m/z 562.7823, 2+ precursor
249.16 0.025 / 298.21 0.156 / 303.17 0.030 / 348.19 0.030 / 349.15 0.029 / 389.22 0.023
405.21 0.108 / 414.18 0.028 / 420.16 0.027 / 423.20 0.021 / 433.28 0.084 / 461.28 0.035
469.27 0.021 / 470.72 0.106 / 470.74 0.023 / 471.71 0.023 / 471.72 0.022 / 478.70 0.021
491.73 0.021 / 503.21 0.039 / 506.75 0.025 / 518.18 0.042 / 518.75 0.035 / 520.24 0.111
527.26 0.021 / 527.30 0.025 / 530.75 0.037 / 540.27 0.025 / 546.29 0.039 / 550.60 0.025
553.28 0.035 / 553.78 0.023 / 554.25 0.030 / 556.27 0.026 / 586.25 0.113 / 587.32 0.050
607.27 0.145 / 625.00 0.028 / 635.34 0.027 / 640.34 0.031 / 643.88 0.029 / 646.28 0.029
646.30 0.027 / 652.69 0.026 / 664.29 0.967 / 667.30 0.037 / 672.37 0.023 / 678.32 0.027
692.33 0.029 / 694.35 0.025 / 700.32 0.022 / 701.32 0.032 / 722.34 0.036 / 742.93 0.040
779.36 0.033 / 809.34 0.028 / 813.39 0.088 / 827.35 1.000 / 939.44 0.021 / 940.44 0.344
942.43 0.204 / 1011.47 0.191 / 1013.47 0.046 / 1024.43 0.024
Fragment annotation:
348.19: y3 +NSK
405.21: y4 +G
520.24: y5 +N(+0.98)
607.27: y6 +S
664.29: y7 +G
827.35: y8 +Y
414.18: y8++
940.44: y9 +L
470.72: y9++
1011.47: y10 +A
298.21: b3 +IAL
461.28: b4 +Y
503.21: y5-NH3
646.28: y7-H2O
809.34: y8-H2O
587.32: b6-H2O
433.28: a4
553.78: p-H2O++
Assignment: IALYGSN(+0.98)GNSK (0.98)
Theoretical neutral mass: 1123.5510 Da | Mass error: -0.8 ppm | Explained intensity: 68% | Source protein: Pancreatic lipase-related protein 2 (PNLIPRP2, A5PK46) | Protein positions: 377-387 | Organism: Bos taurus | Residues whose order the peaks leave open: N9-K11

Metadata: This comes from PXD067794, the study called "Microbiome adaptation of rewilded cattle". The sample derives from Bos taurus. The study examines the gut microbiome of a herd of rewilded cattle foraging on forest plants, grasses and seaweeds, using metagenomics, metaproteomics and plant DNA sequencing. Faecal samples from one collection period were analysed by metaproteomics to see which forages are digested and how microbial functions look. The sample: material: feces; setting: rewilded free-ranging herd, forest and coastal foraging; extract: microbial cell protein, in-gel tryptic digest. The digestion used trypsin. The data come from timsTOF Pro.